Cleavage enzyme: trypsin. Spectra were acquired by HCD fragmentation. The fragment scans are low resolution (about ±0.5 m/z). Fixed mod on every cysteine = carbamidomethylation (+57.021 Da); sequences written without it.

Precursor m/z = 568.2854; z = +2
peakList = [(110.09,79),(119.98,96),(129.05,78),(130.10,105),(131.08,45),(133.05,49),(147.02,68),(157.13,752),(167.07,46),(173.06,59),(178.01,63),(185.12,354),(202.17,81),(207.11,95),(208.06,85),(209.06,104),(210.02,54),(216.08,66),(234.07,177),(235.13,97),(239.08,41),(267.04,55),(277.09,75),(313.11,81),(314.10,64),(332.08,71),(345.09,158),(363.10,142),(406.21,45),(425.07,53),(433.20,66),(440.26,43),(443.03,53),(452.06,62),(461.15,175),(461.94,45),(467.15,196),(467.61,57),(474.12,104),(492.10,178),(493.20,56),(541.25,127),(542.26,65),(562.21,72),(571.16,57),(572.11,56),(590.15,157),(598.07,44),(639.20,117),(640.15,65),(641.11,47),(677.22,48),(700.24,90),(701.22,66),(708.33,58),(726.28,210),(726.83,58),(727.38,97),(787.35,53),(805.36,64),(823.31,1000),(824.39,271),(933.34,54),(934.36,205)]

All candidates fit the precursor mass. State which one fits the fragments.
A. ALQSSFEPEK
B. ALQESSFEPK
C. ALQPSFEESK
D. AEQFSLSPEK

ALQPSFEESK, listed as C.

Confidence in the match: 99%
Fragment assignments:
F immonium: 119.98
y1-H2O: 129.05
y1-NH3: 130.10
y1: 147.02
a2: 157.13
b2-H2O: 167.07
b2: 185.12
y2-H2O: 216.08
y2: 234.07
b3: 313.11
y3-H2O: 345.09
y3: 363.10
y8-H2O^2: 467.15
y4-H2O: 474.12
y4: 492.10
y4 isotope: 493.20
y5: 639.20
y5 isotope: 640.15
y6-H2O: 708.33
y6: 726.28
y7-H2O: 805.36
y7: 823.31
y7 isotope: 824.39
y8-H2O: 933.34
y8-NH3: 934.36